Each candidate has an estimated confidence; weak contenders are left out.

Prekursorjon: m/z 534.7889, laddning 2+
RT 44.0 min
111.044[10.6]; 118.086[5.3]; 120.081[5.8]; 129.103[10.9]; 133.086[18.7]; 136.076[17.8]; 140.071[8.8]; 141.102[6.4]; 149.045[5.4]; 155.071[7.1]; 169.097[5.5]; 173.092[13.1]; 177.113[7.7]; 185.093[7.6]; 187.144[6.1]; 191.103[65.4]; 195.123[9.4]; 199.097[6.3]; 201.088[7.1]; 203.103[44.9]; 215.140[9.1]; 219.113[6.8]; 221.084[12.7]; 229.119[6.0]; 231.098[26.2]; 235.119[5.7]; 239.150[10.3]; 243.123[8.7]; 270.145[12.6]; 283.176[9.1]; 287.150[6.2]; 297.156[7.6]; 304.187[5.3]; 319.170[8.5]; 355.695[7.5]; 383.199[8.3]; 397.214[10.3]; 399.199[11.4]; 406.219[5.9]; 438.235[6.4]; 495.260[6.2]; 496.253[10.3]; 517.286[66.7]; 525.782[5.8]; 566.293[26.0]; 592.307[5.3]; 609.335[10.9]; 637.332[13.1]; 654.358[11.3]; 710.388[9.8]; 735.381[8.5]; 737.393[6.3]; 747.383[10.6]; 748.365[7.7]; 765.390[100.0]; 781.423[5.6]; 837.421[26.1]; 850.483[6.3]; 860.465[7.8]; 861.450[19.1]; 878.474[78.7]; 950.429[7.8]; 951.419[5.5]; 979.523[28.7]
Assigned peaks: 141.102 = a2 | 169.097 = b2 | 173.092 = y2-H2O | 187.144 = internal-IT-CO | 191.103 = y2 | 215.140 = internal-IT | 270.145 = b3 | 297.156 = internal-PAQ | 304.187 = y3 | 399.199 = internal-AQAQ | 438.235 = b5 | 495.260 = internal-PTPAQ | 496.253 = internal-PAQAQ | 525.782 = p-H2O^2+ | 566.293 = b6 | 609.335 = a7 | 637.332 = b7 | 737.393 = a8 | 747.383 = b8-H2O | 748.365 = b8-NH3 | 765.390 = b8 | 781.423 = y8-H2O | 850.483 = a9 | 860.465 = b9-H2O | 861.450 = b9-NH3 | 878.474 = b9 | 979.523 = b10
Candidates:
  APTPAQAQITA, probability 0.99
Mods: none
Elemental formula: C46H77N13O16
Share of listed intensity explained: 52%
Bond coverage: 8 of 10
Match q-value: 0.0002
Taxon: Homo sapiens
Neutral mass: 1067.563 Da
Residues whose order the peaks leave open: A1-P2, P4-A5

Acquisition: Species sampled: Homo sapiens. Experimental condition: material: primary tumor tissue (large intestine); clinical group: mucinous adenocarcinoma; extract: HLA class I peptides (W6/32 immunoprecipitation). No protease was added before measurement. MS used: Orbitrap Ascend.